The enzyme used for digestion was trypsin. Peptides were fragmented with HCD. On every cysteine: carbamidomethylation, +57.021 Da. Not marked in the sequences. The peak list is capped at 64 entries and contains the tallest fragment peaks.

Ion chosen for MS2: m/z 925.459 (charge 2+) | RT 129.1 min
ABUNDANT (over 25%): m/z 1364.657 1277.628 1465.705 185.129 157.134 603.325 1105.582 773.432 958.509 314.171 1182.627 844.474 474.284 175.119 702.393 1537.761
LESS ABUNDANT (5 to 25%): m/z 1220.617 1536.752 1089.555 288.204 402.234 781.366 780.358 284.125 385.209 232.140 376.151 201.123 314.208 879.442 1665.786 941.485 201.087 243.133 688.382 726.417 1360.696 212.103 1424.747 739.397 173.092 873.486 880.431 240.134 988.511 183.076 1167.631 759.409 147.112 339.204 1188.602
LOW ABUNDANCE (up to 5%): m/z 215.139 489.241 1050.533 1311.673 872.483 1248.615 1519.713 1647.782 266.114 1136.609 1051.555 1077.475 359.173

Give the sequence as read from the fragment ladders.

With m/z 925.459 and charge 2+, the precursor has a neutral mass of 1848.903 Da.

Starting from water plus a proton (19.018), the y series reads from the C-terminus:
y1 175.119: +156.101 = R
y2 288.204: +113.085 = L/I
y3 474.284: +186.080 = W
y4 603.325: +129.041 = E
y5 702.393: +99.068 = V
y6 773.432: +71.039 = A
y7 844.474: +71.042 = A
y8 958.509: +114.035 = N
y9 1105.582: +147.073 = F
y10 1220.617: +115.035 = D
y11 1277.628: +57.011 = G
y12 1364.657: +87.029 = S
y13 1465.705: +101.048 = T
y14 1536.752: +71.047 = A
y15 1665.786: +129.034 = E
Delta (MH+ - last y): 184.12 = possibly A + L/I (order not shown)

In the b series, reading runs from the N-terminus and begins at a proton (1.007):
b2 185.129: +184.122 = possibly A + L/I (order not shown)
b3 314.171: +129.042 = E
b4 385.209: +71.038 = A
b ion 1077.475: +692.266 = residues not identified by this step

These singly charged ions give only part of the sequence: {184.122}EATSGDFNAAVEWLR. I and L are not distinguished.

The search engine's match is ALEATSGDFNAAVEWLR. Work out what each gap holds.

The gap of 184.122 is AL, calculated 184.121.
The peptide's calculated mass is 1848.901 Da.

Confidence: 99%
Peak assignments:
157.134,a2+
173.092,int(AT)
175.119,y1+
183.076,int(EA-H2O)
185.129,b2+
201.087,int(EA)
215.139,int(LE-CO)
243.133,int(LE)
288.204,y2+
314.171,b3+
385.209,b4+
474.284,y3+
603.325,y4+
702.393,y5+
773.432,y6+
844.474,y7+
941.485,y8-NH3+
958.509,y8+
1077.475,b11+
1105.582,y9+
1220.617,y10+
1277.628,y11+
1364.657,y12+
1465.705,y13+
1519.713,y14-NH3+
1536.752,y14+
1537.761,y14+ iso1
1647.782,y15-H2O+
1665.786,y15+